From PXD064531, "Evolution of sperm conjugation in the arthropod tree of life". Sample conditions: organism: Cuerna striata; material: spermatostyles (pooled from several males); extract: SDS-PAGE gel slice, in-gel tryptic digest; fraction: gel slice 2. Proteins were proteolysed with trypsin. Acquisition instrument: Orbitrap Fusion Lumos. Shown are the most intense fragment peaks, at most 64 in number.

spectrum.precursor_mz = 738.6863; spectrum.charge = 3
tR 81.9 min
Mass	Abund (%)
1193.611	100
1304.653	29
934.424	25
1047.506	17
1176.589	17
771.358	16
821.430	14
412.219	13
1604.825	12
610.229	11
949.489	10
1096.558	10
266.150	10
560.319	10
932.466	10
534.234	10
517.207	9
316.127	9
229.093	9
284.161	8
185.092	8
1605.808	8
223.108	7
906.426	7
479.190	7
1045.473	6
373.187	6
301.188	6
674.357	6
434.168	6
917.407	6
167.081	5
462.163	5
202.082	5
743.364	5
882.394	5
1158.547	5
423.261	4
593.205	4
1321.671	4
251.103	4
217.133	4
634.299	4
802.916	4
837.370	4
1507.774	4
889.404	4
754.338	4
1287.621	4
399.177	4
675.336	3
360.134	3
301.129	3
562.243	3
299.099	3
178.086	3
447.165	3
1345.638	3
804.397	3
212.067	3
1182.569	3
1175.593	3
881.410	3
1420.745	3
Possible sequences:
#1 YSNNMPSVQPFQFNHYIK - 0.99
Elemental formula: C102H144N26O28S
Theoretical neutral mass: 2213.0364 Da
Precursor error: +0.3 ppm
Bonds covered: 13 of 17
Measured neutral mass: 2213.037 Da
Order taken from the database: Y1-S2, Y16-K18
What each peak is:
- y3+ +YIK, 423.261
- y4+ +H, 560.319
- y5+ +N, 674.357
- y6+ +F, 821.430
- y7+ +Q, 949.489
- y8+ +F, 1096.558
- y9+ +P, 1193.611
- y10+ +Q, 1321.671
- y11+ +V, 1420.745
- y12+ +S, 1507.774
- y13+ +P, 1604.825
- y13++, 802.916
- b2+ +YS, 251.103
- b4+ +NN, 479.190
- b5+ +M, 610.229
- y6-NH3+, 804.397
- y7-NH3+, 932.466
- y9-NH3+, 1176.589
- y10-NH3+, 1304.653
- b4-NH3+, 462.163
- b5-NH3+, 593.205
- a2+, 223.108
- internal-PS-H2O, 167.081
- internal-PS, 185.092
- internal-SN, 202.082
- internal-NN, 229.093
- internal-PSV-H2O, 266.150
- internal-PSV, 284.161
- internal-HY, 301.129
- internal-SNN, 316.127
- internal-NNM, 360.134
- internal-QPF, 373.187
- internal-FNH, 399.177
- internal-PSVQ, 412.219
- internal-SNNM, 447.165
- internal-FNHY, 562.243
- internal-PFQFN, 634.299
- internal-PFQFNH, 771.358